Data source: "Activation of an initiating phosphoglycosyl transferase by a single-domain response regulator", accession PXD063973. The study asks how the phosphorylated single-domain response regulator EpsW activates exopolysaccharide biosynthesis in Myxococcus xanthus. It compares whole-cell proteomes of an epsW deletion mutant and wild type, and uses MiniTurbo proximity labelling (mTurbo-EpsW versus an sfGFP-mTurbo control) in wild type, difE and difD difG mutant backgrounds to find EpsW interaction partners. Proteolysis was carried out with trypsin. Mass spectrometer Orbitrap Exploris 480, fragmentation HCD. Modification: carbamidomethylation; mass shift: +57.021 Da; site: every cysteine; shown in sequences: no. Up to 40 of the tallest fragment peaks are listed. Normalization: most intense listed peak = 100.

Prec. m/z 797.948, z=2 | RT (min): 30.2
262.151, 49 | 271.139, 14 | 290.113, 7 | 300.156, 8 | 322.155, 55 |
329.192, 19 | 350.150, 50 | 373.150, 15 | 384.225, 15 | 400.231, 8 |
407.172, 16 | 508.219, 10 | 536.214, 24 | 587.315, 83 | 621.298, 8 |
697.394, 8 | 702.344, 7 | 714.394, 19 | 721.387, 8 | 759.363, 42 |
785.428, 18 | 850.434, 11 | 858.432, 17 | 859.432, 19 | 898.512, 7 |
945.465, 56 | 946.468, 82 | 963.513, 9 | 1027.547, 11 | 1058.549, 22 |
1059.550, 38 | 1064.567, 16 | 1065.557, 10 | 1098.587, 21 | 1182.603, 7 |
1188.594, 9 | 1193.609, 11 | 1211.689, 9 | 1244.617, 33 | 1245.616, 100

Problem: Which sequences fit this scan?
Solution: AAQLIAELAGGTVAPGR
Est. probability: 99%
Runners-up: n/a

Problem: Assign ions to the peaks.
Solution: 329.19 = y3 | 400.23 = y4 | 714.39 = y8 | 785.43 = y9 | 898.51 = y10 | 1027.55 = y11 | 1098.59 = y12 | 1211.69 = y13 | 271.14 = b3 | 384.23 = b4 | 697.39 = b7
Probably mixed in: YWGEISVGDPLDSR [z=2] - 262.15 = y2 | 350.15 = b2 | 407.17 = b3 | 536.21 = b4 | 587.32 = y5 | 702.34 = y6 | 759.36 = y7 | 858.43 = y8 | 945.47 = y9 | 1058.55 = y10 | 1244.62 = y12